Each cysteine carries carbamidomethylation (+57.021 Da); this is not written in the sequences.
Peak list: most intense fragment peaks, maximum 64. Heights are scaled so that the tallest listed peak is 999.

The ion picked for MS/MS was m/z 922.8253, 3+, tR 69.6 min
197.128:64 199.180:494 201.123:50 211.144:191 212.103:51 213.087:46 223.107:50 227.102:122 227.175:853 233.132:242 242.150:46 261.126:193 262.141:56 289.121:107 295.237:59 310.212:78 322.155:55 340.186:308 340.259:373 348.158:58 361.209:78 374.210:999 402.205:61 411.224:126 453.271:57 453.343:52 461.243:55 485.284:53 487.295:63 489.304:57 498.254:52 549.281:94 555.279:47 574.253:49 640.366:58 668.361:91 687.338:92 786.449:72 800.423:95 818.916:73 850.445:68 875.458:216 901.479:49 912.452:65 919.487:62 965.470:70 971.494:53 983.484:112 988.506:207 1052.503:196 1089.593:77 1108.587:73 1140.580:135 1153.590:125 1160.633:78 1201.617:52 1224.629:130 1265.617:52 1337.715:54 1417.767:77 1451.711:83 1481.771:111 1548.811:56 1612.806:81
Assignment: IIM(ox)LPLEASGLMGSIAGIAEM(ox)FKVDK, probability 99%
Molecular formula: C123H208N28O37S3 | Theoretical neutral mass: 2765.4417 Da | Mass error: +4.5 ppm | Intensity explained: 65% | Cleavages seen: 13 of 25 | Source protein: Protein QmcA (VSAL_II0280, B6EQQ6) | Order taken from the database: P5-L11, G13-S14, G17-I18, E20-F22, D25-K26
Explained peaks: 199.180 -> a2; 201.123 -> SI internal; 211.144 -> LP internal; 227.175 -> b2; 233.132 -> IM(ox)-CO internal; 242.150 -> IAG internal; 261.126 -> IM(ox) internal; 262.141 -> y2; 310.212 -> b3-CH4SO; 340.186 -> PLE internal; 361.209 -> y3; 374.210 -> b3; 411.224 -> PLEA internal; 453.271 -> LPLE internal; 487.295 -> b4; 489.304 -> y4; 498.254 -> PLEAS internal; 555.279 -> PLEASG internal; 912.452 -> y7; 919.487 -> y8-CH4SO; 965.470 -> y8-H2O; 983.484 -> y8; 1089.593 -> y10-CH4SO; 1108.587 -> y22-CH4SO(2+); 1140.580 -> y22(2+); 1153.590 -> y10; 1160.633 -> y11-CH4SO; 1224.629 -> y11; 1337.715 -> y12; 1417.767 -> y14-CH4SO; 1481.771 -> y14; 1548.811 -> y15-CH4SO; 1612.806 -> y15

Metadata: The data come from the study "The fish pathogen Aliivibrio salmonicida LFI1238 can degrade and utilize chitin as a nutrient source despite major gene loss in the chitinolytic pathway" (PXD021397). This sample is of Aliivibrio salmonicida LFI1238 origin. Recorded for this sample: strain: LFI1238; medium: minimal medium with 1% beta-chitin as sole carbon source; time: mid-exponential phase. Proteolysis: trypsin. Fragmentation by HCD; spectra measured on Q Exactive.